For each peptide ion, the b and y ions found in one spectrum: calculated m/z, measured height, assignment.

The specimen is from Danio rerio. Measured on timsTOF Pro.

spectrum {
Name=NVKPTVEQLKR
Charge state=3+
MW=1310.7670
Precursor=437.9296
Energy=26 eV
mz Intensity Annotation
386.737 37 y6(2+)
416.298 26 y3
437.261 58 y7(2+)
485.788 100 y8(2+)
540.314 52 b5
544.357 12 y4
549.835 68 y9(2+)
599.369 16 y10(2+)
639.382 16 b6
673.399 59 y5
768.425 10 b7
772.468 47 y6
873.515 63 y7
970.568 42 y8
}

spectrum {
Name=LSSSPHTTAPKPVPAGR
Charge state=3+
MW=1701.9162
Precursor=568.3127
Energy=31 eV
mz Intensity Annotation
298.679 11 y6(2+)
303.178 9 y3
375.187 17 b4
400.230 39 y4
411.253 37 y8(2+)
490.246 30 b10(2+)
497.296 26 y10(2+)
499.299 44 y5
547.819 30 y11(2+)
554.293 42 b11(2+)
596.352 100 y6
609.299 19 b6
616.349 34 y12(2+)
664.875 40 y13(2+)
710.347 9 b7
724.446 16 y7
751.907 29 y15(2+)
795.423 48 y16(2+)
821.499 12 y8
882.432 20 b9
892.536 26 y9
993.584 26 y10
1094.632 12 y11
1107.579 10 b11
}

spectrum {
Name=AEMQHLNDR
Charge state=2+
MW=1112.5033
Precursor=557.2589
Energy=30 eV
mz Intensity Annotation
290.146 22 y2
332.127 12 b3
404.189 24 y3
460.186 24 b4
517.273 70 y4
597.245 23 b5
654.332 100 y5
710.329 43 b6
782.390 51 y6
824.372 8 b7
913.431 26 y7
1042.474 14 y8
}

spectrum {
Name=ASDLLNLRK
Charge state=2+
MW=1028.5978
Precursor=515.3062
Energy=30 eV
mz Intensity Annotation
274.103 57 b3
303.214 13 y2
387.187 44 b4
416.298 23 y3
530.341 58 y4
614.314 3 b6
643.425 100 y5
727.398 5 b7
756.509 18 y6
871.536 45 y7
958.568 3 y8
}

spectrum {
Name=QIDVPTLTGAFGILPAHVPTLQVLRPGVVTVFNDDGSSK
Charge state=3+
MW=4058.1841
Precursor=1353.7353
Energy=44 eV
mz Intensity Annotation
357.177 33 b3
378.198 41 y4
456.245 33 b4
767.430 100 b7
868.477 48 b8
1115.097 59 y21(2+)
1373.748 44 y26(2+)
1421.691 14 y14
}

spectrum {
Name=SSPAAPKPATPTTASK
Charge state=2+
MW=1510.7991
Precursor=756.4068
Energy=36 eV
mz Intensity Annotation
234.145 66 y2
272.124 53 b3
305.182 37 y3
343.161 100 b4
406.230 10 y4
414.198 81 b5
604.330 70 y6
639.346 37 b7
705.378 8 y7
776.415 20 y8
807.436 25 b9
873.468 49 y9
908.484 16 b10
1001.563 25 y10
1098.615 24 y11
1106.584 11 b12
1169.652 35 y12
1240.690 19 y13
1278.669 16 b14
}

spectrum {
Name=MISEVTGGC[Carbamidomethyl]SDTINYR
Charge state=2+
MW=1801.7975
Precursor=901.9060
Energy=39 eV
mz Intensity Annotation
245.132 58 b2
332.164 42 b3
338.182 41 y2
452.225 71 y3
461.206 100 b4
560.275 57 b5
565.309 38 y4
661.323 35 b6
666.357 68 y5
718.344 30 b7
775.365 11 b8
781.384 9 y6
868.416 46 y7
935.396 8 b9
1022.428 10 b10
1028.447 22 y8
1085.468 26 y9
1142.490 16 y10
1243.537 32 y11
1342.606 18 y12
1558.680 8 y14
}

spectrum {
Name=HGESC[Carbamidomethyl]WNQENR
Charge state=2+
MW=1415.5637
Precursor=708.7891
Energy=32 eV
mz Intensity Annotation
195.088 57 b2
289.162 25 y2
324.130 58 b3
411.162 43 b4
418.204 25 y3
546.263 100 y4
571.193 21 b5
660.306 35 y5
757.272 50 b6
846.385 32 y6
871.315 19 b7
999.374 25 b8
1006.416 10 y7
1093.448 10 y8
1128.416 9 b9
1222.491 9 y9
1279.512 11 y10
}

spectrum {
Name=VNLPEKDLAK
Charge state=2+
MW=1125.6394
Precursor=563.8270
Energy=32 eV
mz Intensity Annotation
214.119 28 b2
218.150 25 y2
327.203 52 b3
331.234 72 y3
446.261 36 y4
553.298 30 b5
574.356 15 y5
703.398 40 y6
796.420 62 b7
800.451 100 y7
909.504 12 b8
913.535 25 y8
980.541 14 b9
1027.578 16 y9
}

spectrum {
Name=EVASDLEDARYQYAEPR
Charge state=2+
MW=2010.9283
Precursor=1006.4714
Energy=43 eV
mz Intensity Annotation
272.172 89 y2
472.251 51 y4
615.298 100 b6
635.315 92 y5
859.368 57 b8
1086.506 77 b10
}

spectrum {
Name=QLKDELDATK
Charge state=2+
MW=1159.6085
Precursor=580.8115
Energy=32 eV
mz Intensity Annotation
242.150 10 b2
248.160 18 y2
319.198 89 y3
370.245 6 b3
434.225 36 y4
485.272 8 b4
547.309 42 y5
614.314 13 b5
676.351 31 y6
727.398 9 b6
791.378 100 y7
842.425 3 b7
913.463 4 b8
919.473 24 y8
1014.510 13 b9
1032.557 17 y9
}

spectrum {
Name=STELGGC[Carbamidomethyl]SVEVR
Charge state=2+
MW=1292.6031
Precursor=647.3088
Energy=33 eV
mz Intensity Annotation
274.187 18 y2
318.130 67 b3
403.230 39 y3
431.214 11 b4
488.235 22 b5
502.298 7 y4
545.257 12 b6
589.330 49 y5
749.361 9 y6
806.383 50 y7
863.404 100 y8
976.488 15 y9
1105.531 17 y10
1206.578 16 y11
}